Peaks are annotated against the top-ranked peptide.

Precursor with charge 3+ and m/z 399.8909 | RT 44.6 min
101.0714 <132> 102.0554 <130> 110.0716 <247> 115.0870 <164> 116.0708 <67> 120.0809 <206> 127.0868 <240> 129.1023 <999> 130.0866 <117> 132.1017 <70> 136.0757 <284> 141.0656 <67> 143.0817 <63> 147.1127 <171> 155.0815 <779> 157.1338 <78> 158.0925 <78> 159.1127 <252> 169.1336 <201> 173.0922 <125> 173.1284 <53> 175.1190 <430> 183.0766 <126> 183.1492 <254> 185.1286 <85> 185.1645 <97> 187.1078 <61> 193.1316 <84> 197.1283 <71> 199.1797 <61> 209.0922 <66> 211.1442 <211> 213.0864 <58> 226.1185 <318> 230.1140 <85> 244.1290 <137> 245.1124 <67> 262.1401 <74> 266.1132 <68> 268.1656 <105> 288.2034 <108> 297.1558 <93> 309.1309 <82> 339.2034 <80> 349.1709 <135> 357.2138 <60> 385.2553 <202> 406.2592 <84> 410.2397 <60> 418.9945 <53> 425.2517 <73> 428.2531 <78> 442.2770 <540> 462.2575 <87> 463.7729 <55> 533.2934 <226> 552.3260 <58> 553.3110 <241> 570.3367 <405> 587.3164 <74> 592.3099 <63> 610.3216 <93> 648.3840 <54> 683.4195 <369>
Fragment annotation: 175.1190 is y(1) +R, 288.2034 is y(2) +L, 385.2553 is y(3) +P, 193.1316 is y(3)++, 442.2770 is y(4) +G, 570.3367 is y(5) +Q, 683.4195 is y(6) +L, 406.2592 is y(7)++ +K, 463.7729 is y(8)++ +D, 158.0925 is y(1)-NH3, 425.2517 is y(4)-NH3, 553.3110 is y(5)-NH3, 183.0766 is b(2)-H2O, 610.3216 is b(6)-H2O, 102.0554 is a(1), 173.0922 is a(2), 244.1290 is a(3), 268.1656 is int GPL, 357.2138 is int DKL, 428.2531 is int ADKL, 101.0714 is Q immonium
Top candidate: EAADKLQGPLR
Confidence in the match: 99%
Close rivals: none
Elemental formula: C51H88N16O17 | Monoisotopic mass: 1196.6513 Da | Mass error: -0.4 ppm | Intensity explained: 35% | Cleavages seen: 8 of 10 | From protein: Magnesium-protoporphyrin IX monomethyl ester [oxidative] cyclase, chloroplastic (CRD1, Q9M591) | Protein's organism: Arabidopsis thaliana | Order not fixed by the main ion series: E1-A3

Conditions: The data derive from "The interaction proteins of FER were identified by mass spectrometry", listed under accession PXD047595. The sample analysed here came from Arabidopsis thaliana. Sample conditions: genotype: FER-GFP transgenic; treatment: FER-GFP pull-down. Digestion enzyme: trypsin. Which instrument and fragmentation? Q Exactive Plus and HCD.